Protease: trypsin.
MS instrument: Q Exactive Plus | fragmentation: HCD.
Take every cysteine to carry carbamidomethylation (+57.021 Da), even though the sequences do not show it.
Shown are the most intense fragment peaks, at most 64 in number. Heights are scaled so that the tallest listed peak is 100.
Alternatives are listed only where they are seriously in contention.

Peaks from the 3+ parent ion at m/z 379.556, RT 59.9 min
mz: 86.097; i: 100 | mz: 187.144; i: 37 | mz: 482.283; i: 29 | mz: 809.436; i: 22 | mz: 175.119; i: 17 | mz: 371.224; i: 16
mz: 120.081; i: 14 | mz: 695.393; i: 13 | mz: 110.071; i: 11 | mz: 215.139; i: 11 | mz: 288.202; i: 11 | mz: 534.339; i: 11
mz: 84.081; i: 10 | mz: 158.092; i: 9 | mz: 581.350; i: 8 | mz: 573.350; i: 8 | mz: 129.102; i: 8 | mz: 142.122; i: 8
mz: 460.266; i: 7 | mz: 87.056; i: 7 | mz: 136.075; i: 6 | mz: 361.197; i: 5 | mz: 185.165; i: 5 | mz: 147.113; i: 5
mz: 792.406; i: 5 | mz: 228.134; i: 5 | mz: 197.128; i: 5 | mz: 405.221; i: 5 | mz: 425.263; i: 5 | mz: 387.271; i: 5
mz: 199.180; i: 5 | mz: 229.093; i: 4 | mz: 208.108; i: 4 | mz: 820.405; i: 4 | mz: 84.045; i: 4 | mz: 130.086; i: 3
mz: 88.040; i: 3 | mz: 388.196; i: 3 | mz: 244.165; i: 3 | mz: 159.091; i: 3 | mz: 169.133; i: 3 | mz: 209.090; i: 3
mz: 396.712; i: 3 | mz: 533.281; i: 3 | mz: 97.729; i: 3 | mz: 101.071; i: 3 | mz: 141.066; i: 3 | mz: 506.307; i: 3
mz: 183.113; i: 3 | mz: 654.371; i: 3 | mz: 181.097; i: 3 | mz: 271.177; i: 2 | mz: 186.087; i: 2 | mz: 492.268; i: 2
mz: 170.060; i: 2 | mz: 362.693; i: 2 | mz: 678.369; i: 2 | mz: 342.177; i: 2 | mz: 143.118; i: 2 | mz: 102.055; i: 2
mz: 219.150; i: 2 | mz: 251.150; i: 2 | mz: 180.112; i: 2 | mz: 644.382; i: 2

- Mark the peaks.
  86.097: imm L/I; 87.056: imm N; 110.071: imm H; 158.092: y1-NH3; 175.119: y1; 187.144: a2; 197.128: b2-H2O; 215.139: b2; 228.134: int(LN); 229.093: int(NN); 251.150: int(HL); 271.177: y2-NH3; 288.202: y2; 342.177: int(LNN); 396.712: y7-NH3^2+; 405.221: y7^2+; 425.263: y3; 482.283: y4; 581.350: y5; 678.369: y6-NH3; 695.393: y6; 792.406: y7-NH3; 809.436: y7

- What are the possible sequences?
  1) ITLNNVGHLR (confidence 99%)

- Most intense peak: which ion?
  m/z 86.097 is labelled imm L/I, which refers to the immonium ion of leucine or isoleucine.

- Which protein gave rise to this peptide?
  G-protein-signaling modulator 1 (Gpsm1, Q6IR34), residues 576 to 585.